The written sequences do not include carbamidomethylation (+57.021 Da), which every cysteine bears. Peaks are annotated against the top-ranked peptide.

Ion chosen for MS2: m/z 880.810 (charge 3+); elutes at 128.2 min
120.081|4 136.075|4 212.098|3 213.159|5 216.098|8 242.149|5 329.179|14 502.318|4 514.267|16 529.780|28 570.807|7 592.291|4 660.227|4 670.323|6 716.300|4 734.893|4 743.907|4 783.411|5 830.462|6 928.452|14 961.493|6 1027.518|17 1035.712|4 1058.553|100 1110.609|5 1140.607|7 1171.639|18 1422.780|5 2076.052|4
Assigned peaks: 502.32 y4; 830.46 y7; 961.49 y8; 1058.55 y9; 529.78 y9²⁺; 1171.64 y10; 213.16 b2; 928.45 b9; 1027.52 b10; 1140.61 b11; 216.10 int. SQ; 242.15 int. LQ; 329.18 int. LSQ; 670.32 int. PMAEQL
What it could be:
* VLQGVNGEMVLSQLLPMAEQLLEK picked at isotope +1 (confidence 0.90)
Modifications: none; Calculated monoisotopic mass: 2638.4074 Da; Share of listed intensity explained: 76%; Organism: Homo sapiens; Order not fixed by the main ion series: V1-L2, Q3-M9, S12-L14, A18-Q20, L21-K24

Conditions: The sample derives from Homo sapiens. Sample details: strain: HEK293; material: cells; method: affinity purification LC-MS/MS, Q Exactive. Enzymatic digestion was performed using trypsin. Fragmentation = HCD.